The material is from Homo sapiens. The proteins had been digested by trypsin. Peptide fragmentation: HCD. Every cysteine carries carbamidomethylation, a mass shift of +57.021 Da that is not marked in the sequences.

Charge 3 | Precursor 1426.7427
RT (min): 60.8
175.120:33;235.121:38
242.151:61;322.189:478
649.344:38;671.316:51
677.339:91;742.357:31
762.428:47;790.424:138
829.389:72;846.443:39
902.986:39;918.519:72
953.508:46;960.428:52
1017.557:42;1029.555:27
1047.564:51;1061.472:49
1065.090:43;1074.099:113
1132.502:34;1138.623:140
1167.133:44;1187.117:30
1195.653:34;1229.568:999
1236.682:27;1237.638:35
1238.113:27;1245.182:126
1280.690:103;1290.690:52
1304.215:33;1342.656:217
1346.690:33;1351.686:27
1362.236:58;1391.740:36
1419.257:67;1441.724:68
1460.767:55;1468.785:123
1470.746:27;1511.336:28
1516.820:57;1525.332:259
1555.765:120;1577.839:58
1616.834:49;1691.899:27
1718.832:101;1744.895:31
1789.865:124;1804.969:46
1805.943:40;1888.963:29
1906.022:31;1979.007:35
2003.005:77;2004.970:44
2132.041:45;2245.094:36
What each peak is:
* 175.120 = y(1)+
* 322.189 = y(2)+
* 671.316 = y(5)+
* 742.357 = y(6)+
* 829.389 = y(7)+
* 960.428 = y(8)+
* 1061.472 = y(9)+
* 1132.502 = y(10)+
* 1229.568 = y(11)+
* 1342.656 = y(12)+
* 1441.724 = y(13)+
* 1555.765 = y(14)+
* 1718.832 = y(15)+
* 1789.865 = y(16)+
* 2003.005 = y(19)+
* 2132.041 = y(20)+
* 2245.094 = y(21)+
* 1187.117 = y(22)++
* 1237.638 = y(23)++
* 1744.895 = y(33)++
* 242.151 = b(2)+
* 677.339 = b(6)+
* 790.424 = b(7)+
* 918.519 = b(8)+
* 1047.564 = b(9)+
* 1290.690 = b(12)+
* 1391.740 = b(13)+
* 1577.839 = b(15)+
* 1691.899 = b(16)+
* 846.443 = b(16)++
* 1804.969 = b(17)+
* 902.986 = b(17)++
* 1906.022 = b(18)+
* 953.508 = b(18)++
* 1017.557 = b(19)++
* 1074.099 = b(20)++
* 1138.623 = b(21)++
* 1167.133 = b(22)++
* 1195.653 = b(23)++
* 1245.182 = b(24)++
* 1280.690 = b(25)++
* 1362.236 = b(26)++
* 1419.257 = b(27)++
* 1468.785 = b(28)++
* 1525.332 = b(29)++
* 1979.007 = b(38)++
* 1029.555 = b(9)-H2O+
* 1460.767 = b(14)-H2O+
* 1065.090 = b(20)-H2O++
* 1516.820 = b(29)-NH3++
* 649.344 = a(6)+
* 762.428 = a(7)+
* 235.121 = internal-PH
Candidates:
1. LQSNPHLKEGSVTSVNLTKLEGGVAYNVIPATMSASFDFR, very high, 99%
Modified residues: none
Precursor error: +6.4 ppm
Bonds covered: 30 of 39